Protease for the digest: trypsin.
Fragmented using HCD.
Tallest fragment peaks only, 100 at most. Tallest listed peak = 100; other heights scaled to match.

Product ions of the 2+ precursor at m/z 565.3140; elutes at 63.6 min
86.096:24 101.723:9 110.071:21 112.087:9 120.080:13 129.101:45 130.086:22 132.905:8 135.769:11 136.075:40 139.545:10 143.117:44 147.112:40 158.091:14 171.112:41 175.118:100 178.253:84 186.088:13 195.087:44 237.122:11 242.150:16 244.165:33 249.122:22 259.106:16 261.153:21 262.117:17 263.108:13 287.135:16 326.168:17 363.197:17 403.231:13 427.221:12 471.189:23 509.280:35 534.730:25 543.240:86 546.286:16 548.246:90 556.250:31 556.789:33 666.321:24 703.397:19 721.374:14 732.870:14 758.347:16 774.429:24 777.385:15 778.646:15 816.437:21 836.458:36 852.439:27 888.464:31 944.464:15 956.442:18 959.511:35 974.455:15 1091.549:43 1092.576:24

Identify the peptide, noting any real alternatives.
{"AVANATELVNK": 0.99}

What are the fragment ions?
86.096: immonium L/I, 129.101: y1-H2O, 130.086: y1-NH3, 143.117: a2, 147.112: y1, 171.112: b2, 242.150: b3, 261.153: y2, 287.135: int. NAT, 427.221: b5, 556.789: precursor-NH3²⁺, 703.397: y6, 774.429: y7, 852.439: b9-NH3, 888.464: y8, 959.511: y9